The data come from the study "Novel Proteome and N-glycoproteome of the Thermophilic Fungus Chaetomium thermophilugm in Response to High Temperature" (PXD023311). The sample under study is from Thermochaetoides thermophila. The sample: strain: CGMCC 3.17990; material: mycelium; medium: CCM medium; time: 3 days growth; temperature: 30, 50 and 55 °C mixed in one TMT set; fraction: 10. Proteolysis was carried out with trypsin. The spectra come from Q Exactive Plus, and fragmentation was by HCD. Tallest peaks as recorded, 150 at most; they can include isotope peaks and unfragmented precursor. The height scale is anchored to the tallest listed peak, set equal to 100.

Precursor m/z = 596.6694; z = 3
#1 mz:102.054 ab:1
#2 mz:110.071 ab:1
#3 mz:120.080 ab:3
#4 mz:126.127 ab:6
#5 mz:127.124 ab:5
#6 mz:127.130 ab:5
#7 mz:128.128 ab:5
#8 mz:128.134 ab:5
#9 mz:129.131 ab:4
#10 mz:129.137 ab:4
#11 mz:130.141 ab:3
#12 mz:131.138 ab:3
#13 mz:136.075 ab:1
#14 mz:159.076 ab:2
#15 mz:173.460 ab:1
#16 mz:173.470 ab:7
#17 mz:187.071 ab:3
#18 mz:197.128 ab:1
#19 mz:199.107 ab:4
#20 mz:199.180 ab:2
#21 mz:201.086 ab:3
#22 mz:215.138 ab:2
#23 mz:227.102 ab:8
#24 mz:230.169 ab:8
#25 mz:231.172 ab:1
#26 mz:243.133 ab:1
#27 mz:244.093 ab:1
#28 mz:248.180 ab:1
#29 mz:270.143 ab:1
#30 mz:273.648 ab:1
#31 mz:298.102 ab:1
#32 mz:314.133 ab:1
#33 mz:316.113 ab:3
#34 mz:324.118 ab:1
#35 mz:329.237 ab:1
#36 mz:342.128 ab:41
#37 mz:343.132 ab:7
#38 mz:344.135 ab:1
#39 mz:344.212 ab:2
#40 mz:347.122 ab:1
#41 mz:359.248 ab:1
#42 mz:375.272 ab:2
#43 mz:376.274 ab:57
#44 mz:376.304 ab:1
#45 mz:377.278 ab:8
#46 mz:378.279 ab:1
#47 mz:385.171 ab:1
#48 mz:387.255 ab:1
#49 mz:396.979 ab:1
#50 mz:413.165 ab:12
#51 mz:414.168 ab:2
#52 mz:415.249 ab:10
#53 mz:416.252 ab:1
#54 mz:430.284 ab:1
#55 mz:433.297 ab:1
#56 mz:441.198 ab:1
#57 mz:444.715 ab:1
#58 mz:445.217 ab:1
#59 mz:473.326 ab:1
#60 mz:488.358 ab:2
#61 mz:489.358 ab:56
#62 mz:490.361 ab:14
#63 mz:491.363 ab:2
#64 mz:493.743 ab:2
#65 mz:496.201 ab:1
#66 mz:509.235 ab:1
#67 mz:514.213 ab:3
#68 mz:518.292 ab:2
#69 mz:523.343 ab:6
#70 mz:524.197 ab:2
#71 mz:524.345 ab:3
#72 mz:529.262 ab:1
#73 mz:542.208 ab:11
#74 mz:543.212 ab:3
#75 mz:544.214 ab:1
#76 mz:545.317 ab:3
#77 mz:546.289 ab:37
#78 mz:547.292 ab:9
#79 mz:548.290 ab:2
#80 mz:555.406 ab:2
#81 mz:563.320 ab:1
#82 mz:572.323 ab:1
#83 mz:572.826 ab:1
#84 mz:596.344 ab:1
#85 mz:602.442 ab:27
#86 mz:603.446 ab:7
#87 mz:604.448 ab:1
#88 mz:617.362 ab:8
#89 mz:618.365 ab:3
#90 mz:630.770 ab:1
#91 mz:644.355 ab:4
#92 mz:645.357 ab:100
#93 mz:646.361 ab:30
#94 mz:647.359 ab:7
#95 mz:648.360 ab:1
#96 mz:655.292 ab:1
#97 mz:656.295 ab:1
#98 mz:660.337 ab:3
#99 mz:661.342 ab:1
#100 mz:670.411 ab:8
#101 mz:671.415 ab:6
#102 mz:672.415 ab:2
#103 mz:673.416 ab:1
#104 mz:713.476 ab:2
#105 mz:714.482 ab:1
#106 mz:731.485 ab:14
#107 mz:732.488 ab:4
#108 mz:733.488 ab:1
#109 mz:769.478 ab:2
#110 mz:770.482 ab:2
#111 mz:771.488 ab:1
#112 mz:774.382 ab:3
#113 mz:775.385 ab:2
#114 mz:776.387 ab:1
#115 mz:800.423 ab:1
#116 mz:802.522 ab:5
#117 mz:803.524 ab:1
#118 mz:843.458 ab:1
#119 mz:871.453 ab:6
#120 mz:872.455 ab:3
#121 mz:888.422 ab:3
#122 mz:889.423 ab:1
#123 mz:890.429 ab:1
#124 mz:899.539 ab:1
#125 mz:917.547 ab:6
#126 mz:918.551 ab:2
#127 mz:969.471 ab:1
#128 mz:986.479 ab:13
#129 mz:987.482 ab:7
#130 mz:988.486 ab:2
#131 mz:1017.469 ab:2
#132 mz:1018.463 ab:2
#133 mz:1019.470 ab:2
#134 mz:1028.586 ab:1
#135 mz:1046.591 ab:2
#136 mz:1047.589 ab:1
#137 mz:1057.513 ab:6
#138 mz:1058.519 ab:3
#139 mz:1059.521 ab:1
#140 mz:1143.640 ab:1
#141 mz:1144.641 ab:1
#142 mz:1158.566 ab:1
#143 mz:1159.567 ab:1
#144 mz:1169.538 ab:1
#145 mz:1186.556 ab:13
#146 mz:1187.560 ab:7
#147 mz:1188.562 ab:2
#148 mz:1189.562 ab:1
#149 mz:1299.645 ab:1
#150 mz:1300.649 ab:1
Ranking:
#1 (tmt)-NAMVPEDAELLK(tmt), 0.99
Calculated monoisotopic mass: 1786.9905 Da; Precursor mass error: -2.3 ppm; Share of listed intensity explained: 86%; From protein: 26S proteasome regulatory subunit rpn5-like protein (CTHT_0014020, G0S1L4); Location: 318-329; Protein's organism: Chaetomium thermophilum; Order taken from the database: none
Peak identities: 102.054 immonium E | 126.127 tag reporter | 127.124 tag reporter | 127.130 tag reporter | 128.128 tag reporter | 128.134 tag reporter | 129.131 tag reporter | 129.137 tag reporter | 130.141 tag reporter | 131.138 tag reporter | 159.076 int DA-CO | 187.071 int DA | 197.128 int VP | 199.107 int PE-CO | 201.086 int AE | 215.138 int EL-CO | 227.102 int PE | 230.169 whole tag | 231.172 whole tag M+1 | 243.133 int EL | 298.102 int EDA-H2O | 316.113 int EDA | 324.118 int PED-H2O | 342.128 int PED | 343.132 int PED M+1 | 344.135 int PED M+2 | 344.212 b1 | 359.248 y1-NH3 | 376.274 y1 | 377.278 y1 M+1 | 378.279 y1 M+2 | 387.255 a2 | 413.165 int PEDA | 414.168 int PEDA M+1 | 415.249 b2 | 416.252 b2 M+1 | 441.198 int VPED | 489.358 y2 | 490.361 y2 M+1 | 491.363 y2 M+2 | 518.292 a3 | 529.262 b3-NH3 | 542.208 int PEDAE | 543.212 int PEDAE M+1 | 544.214 int PEDAE M+2 | 546.289 b3 | 547.292 b3 M+1 | 548.290 b3 M+2 | 563.320 y8-H2O++ | 572.323 y8++ | 572.826 y8++ M+1 | 602.442 y3 | 603.446 y3 M+1 | 604.448 y3 M+2 | 617.362 a4 | 618.365 a4 M+1 | 645.357 b4 | 646.361 b4 M+1 | 647.359 b4 M+2 | 648.360 b4 M+3 | 655.292 int PEDAEL | 656.295 int PEDAEL M+1 | 713.476 y4-H2O | 714.482 y4-H2O M+1 | 731.485 y4 | 732.488 y4 M+1 | 733.488 y4 M+2 | 802.522 y5 | 803.524 y5 M+1 | 843.458 a6 | 871.453 b6 | 872.455 b6 M+1 | 899.539 y6-H2O | 917.547 y6 | 918.551 y6 M+1 | 986.479 b7 | 987.482 b7 M+1 | 988.486 b7 M+2 | 1028.586 y7-H2O | 1046.591 y7 | 1047.589 y7 M+1 | 1057.513 b8 | 1058.519 b8 M+1 | 1059.521 b8 M+2 | 1143.640 y8 | 1144.641 y8 M+1 | 1158.566 a9 | 1159.567 a9 M+1 | 1169.538 b9-NH3 | 1186.556 b9 | 1187.560 b9 M+1 | 1188.562 b9 M+2 | 1189.562 b9 M+3 | 1299.645 b10 | 1300.649 b10 M+1